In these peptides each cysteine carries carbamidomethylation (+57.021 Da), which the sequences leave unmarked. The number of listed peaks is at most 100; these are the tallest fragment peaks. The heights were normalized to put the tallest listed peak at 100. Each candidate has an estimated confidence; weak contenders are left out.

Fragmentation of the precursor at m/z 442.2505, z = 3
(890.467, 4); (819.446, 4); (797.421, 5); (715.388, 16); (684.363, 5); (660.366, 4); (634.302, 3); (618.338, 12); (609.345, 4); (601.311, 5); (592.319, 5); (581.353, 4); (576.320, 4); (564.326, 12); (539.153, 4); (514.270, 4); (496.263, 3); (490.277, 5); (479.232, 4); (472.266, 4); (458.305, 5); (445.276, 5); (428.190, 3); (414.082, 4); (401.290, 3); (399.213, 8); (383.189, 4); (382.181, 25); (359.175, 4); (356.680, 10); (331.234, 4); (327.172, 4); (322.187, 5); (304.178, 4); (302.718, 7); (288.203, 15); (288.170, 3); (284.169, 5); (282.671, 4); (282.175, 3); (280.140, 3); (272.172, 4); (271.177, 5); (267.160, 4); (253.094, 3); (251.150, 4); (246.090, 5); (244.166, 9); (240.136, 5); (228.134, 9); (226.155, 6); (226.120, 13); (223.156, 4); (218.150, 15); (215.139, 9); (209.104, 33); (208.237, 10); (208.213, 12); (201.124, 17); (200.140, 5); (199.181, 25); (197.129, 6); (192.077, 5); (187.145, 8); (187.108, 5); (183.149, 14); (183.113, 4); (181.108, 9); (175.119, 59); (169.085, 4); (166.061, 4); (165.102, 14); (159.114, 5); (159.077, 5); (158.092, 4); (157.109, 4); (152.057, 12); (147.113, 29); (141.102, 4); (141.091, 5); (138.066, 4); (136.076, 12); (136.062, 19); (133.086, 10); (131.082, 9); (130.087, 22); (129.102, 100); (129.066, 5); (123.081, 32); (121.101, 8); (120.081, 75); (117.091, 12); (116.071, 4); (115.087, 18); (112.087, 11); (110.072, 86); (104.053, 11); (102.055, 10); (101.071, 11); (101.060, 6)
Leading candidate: LIAHAGSVMNLAK
Chance of being right: 0.99
Formula: C58H101N17O16S
Share of listed intensity explained: 32%
Bond coverage: 8 of 12
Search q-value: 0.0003
Source protein: Nucleolar protein 58 (nop-58, Q8X066)
Location: 301-313
Protein's organism: Neurospora crassa
Neutral mass: 1323.730 Da
Annotation: 147.11 y1, 218.15 y2, 331.23 y3, 445.28 y4, 576.32 y5, 819.45 y8, 890.47 y9, 514.27 y10++, 129.10 y1-H2O, 130.09 y1-NH3, 200.14 y2-H2O, 201.12 y2-NH3, 199.18 a2, 280.14 internal AHA, 322.19 internal IAH, 359.18 internal MNL, 104.05 M immonium, 110.07 H immonium

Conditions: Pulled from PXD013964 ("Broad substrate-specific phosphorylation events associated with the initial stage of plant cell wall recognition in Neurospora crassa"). Organism of origin: Neurospora crassa. Recorded for this sample: strain: FGSC 2489; genotype: wild type; medium: Vogel's salts, pre-grown on 2% sucrose; treatment: D-glucose; dose: 2 mM; time: 2 minute; extract: IMAC phosphopeptide enrichment. Protein digestion was performed with trypsin. Which instrument? Q Exactive.